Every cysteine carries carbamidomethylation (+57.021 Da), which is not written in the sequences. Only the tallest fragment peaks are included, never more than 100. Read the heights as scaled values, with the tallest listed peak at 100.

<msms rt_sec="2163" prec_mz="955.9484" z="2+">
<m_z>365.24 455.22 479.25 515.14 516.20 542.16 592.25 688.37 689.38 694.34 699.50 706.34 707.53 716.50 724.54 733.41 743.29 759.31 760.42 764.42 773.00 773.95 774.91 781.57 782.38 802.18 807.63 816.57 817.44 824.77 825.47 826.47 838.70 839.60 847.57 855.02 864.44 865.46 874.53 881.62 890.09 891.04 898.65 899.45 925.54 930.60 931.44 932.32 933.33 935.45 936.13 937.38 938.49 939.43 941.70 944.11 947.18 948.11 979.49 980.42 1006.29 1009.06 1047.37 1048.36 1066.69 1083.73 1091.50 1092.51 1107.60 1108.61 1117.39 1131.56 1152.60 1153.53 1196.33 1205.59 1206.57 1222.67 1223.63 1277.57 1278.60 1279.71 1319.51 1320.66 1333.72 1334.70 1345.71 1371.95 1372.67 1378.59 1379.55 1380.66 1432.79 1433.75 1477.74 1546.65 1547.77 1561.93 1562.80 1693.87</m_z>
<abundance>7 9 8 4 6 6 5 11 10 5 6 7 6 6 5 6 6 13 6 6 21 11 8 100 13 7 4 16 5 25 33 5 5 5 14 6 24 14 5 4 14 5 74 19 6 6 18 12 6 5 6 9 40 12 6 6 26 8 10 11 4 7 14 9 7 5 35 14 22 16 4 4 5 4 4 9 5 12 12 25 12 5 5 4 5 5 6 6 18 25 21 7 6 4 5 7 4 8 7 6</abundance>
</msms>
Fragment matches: y14^2 781.57, y16^2 898.65, precursor-18^2 947.18, y15^2 824.77, y8 864.44, y10 1107.60, y10 iso1 1108.61, y8 iso1 865.46, b15^2 or y8-17 847.57, b9 1047.37, y7-18 759.31, y11 1222.67, y6-18 688.37, y9 979.49, b11 or y11-17 1205.59, b9 iso1 1048.36, y4 479.25, y14 1561.93, b14 1546.65, y14 iso1 1562.80, y6 706.34, y3 365.24, b13 1432.79, b15 1693.87, y12-17 1333.72, y12-17 iso1 1334.70, b12 1319.51, y5 592.25, b14 iso1 1547.77, b13 iso1 1433.75, b10-17 1117.39, b12 iso1 1320.66
Possible sequences:
1. DFSPNQDKDSANLNFAK (confidence 0.99)
PTMs: none
Formula: C82H123N23O30
Calculated monoisotopic mass: 1909.8806 Da
Error: +0.9 ppm
Matched intensity: 42%
Backbone bonds with an ion: 12 of 16
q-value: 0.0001
Protein: ATP-dependent Clp protease proteolytic subunit (clpP, P42380)
Location: 159-175
Protein's organism: Chlamydomonas reinhardtii
Neutral mass: 1909.882 Da
Residues whose order the peaks leave open: P4-Q6, S10-A11, A16-K17

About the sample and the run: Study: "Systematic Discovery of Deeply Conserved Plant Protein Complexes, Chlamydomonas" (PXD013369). Sample source (organism): Chlamydomonas reinhardtii. Proteins were subjected to digestion with trypsin. Precursors were fragmented using CID. Fragment m/z values are accurate only to about 0.5.